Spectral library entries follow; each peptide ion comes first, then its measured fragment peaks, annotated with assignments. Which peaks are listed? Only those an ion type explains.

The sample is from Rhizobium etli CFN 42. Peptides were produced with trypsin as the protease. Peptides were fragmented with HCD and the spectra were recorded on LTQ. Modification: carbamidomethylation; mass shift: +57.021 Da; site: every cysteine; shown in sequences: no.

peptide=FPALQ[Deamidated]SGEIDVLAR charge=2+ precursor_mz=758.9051
{"mz": 120.08, "i": 14.4} (imm. F)
{"mz": 141.10, "i": 6.6} (int(PA-CO))
{"mz": 157.13, "i": 4.0} (int(AL-CO))
{"mz": 169.10, "i": 23.1} (int(PA))
{"mz": 175.12, "i": 16.3} (y1)
{"mz": 185.13, "i": 4.1} (int(AL))
{"mz": 217.13, "i": 23.2} (a2)
{"mz": 229.12, "i": 5.3} (int(ID))
{"mz": 245.13, "i": 35.6} (b2)
{"mz": 246.16, "i": 5.2} (y2)
{"mz": 282.18, "i": 28.5} (int(PAL))
{"mz": 316.17, "i": 42.8} (b3)
{"mz": 359.24, "i": 8.4} (y3)
{"mz": 401.26, "i": 18.6} (a4)
{"mz": 411.23, "i": 14.0} (int(PALQ[Deamidated]))
{"mz": 429.25, "i": 14.7} (b4)
{"mz": 458.31, "i": 22.9} (y4)
{"mz": 530.30, "i": 5.2} (a5)
{"mz": 558.29, "i": 9.9} (b5)
{"mz": 573.34, "i": 9.1} (y5)
{"mz": 676.37, "i": 4.9} (y13-H2O++)
{"mz": 685.37, "i": 36.6} (y13++)
{"mz": 686.42, "i": 13.2} (y6)
{"mz": 749.90, "i": 6.5} (precursor-H2O++)
{"mz": 815.46, "i": 8.3} (y7)
{"mz": 872.49, "i": 42.7} (y8)
{"mz": 941.51, "i": 5.0} (y9-H2O)
{"mz": 959.52, "i": 100.0} (y9)
{"mz": 1059.51, "i": 4.6} (b10)
{"mz": 1070.55, "i": 18.6} (y10-H2O)
{"mz": 1088.56, "i": 92.7} (y10)
{"mz": 1201.65, "i": 52.6} (y11)
{"mz": 1272.69, "i": 57.6} (y12)
{"mz": 1369.74, "i": 5.1} (y13)
Chance of being right: 99%

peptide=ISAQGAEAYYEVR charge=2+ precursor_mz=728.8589
{"mz": 136.08, "i": 9.3} (imm. Y)
{"mz": 158.09, "i": 3.0} (y1-NH3)
{"mz": 159.08, "i": 6.0} (int(SA))
{"mz": 173.13, "i": 12.4} (a2)
{"mz": 175.12, "i": 21.1} (y1)
{"mz": 183.11, "i": 13.4} (b2-H2O)
{"mz": 186.09, "i": 4.7} (int(QG))
{"mz": 200.10, "i": 13.7} (int(AQ))
{"mz": 201.12, "i": 22.4} (b2)
{"mz": 254.15, "i": 15.1} (b3-H2O)
{"mz": 257.13, "i": 7.8} (int(AQG))
{"mz": 274.19, "i": 20.3} (y2)
{"mz": 287.14, "i": 8.3} (int(SAQ))
{"mz": 329.15, "i": 4.3} (int(GAEA))
{"mz": 400.22, "i": 6.3} (b4)
{"mz": 403.23, "i": 6.7} (y3)
{"mz": 566.30, "i": 15.6} (y4)
{"mz": 584.28, "i": 16.8} (y10-H2O++)
{"mz": 800.39, "i": 43.1} (y6)
{"mz": 929.44, "i": 41.7} (y7)
{"mz": 1000.48, "i": 27.2} (y8)
{"mz": 1054.48, "i": 8.2} (b10)
{"mz": 1057.50, "i": 100.0} (y9)
{"mz": 1168.54, "i": 14.5} (y10-NH3)
{"mz": 1185.56, "i": 15.1} (y10)
{"mz": 1256.59, "i": 17.4} (y11)
{"mz": 1325.62, "i": 2.6} (y12-H2O)
{"mz": 1343.62, "i": 15.6} (y12)
Chance of being right: 99%

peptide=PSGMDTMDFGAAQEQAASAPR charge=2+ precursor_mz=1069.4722
{"mz": 157.10, "i": 4.7} (a2)
{"mz": 175.12, "i": 10.3} (y1)
{"mz": 185.09, "i": 6.8} (b2)
{"mz": 224.10, "i": 7.9} (b3-H2O)
{"mz": 242.11, "i": 19.6} (b3)
{"mz": 255.15, "i": 6.2} (y2-NH3)
{"mz": 272.17, "i": 24.6} (y2)
{"mz": 343.21, "i": 12.8} (y3)
{"mz": 345.16, "i": 10.5} (a4)
{"mz": 348.12, "i": 3.9} (int(MDT))
{"mz": 373.16, "i": 10.1} (b4)
{"mz": 391.13, "i": 6.1} (int(SGMD))
{"mz": 405.15, "i": 2.9} (int(GMDT))
{"mz": 430.24, "i": 19.0} (y4)
{"mz": 470.17, "i": 5.7} (b5-H2O)
{"mz": 488.18, "i": 39.4} (b5)
{"mz": 501.28, "i": 18.1} (y5)
{"mz": 571.22, "i": 16.8} (b6-H2O)
{"mz": 572.32, "i": 17.0} (y6)
{"mz": 589.23, "i": 9.8} (b6)
{"mz": 700.38, "i": 19.1} (y7)
{"mz": 702.27, "i": 6.1} (b7-H2O)
{"mz": 720.28, "i": 7.2} (b7)
{"mz": 817.29, "i": 7.3} (b8-H2O)
{"mz": 829.42, "i": 23.0} (y8)
{"mz": 835.30, "i": 30.0} (b8)
{"mz": 939.48, "i": 3.1} (y9-H2O)
{"mz": 940.46, "i": 4.3} (y9-NH3)
{"mz": 954.38, "i": 4.0} (a9)
{"mz": 957.48, "i": 30.9} (y9)
{"mz": 964.36, "i": 3.5} (b9-H2O)
{"mz": 982.37, "i": 6.9} (b9)
{"mz": 1028.52, "i": 52.3} (y10)
{"mz": 1060.47, "i": 6.8} (precursor-H2O++)
{"mz": 1092.42, "i": 2.9} (b11-H2O)
{"mz": 1099.56, "i": 29.1} (y11)
{"mz": 1110.43, "i": 5.3} (b11)
{"mz": 1139.55, "i": 3.9} (y12-NH3)
{"mz": 1156.58, "i": 100.0} (y12)
{"mz": 1181.47, "i": 3.8} (b12)
{"mz": 1286.62, "i": 3.5} (y13-NH3)
{"mz": 1303.65, "i": 72.7} (y13)
{"mz": 1401.65, "i": 4.3} (y14-NH3)
{"mz": 1418.67, "i": 61.1} (y14)
{"mz": 1549.72, "i": 27.8} (y15)
{"mz": 1650.76, "i": 22.0} (y16)
{"mz": 1765.79, "i": 13.0} (y17)
Chance of being right: 99%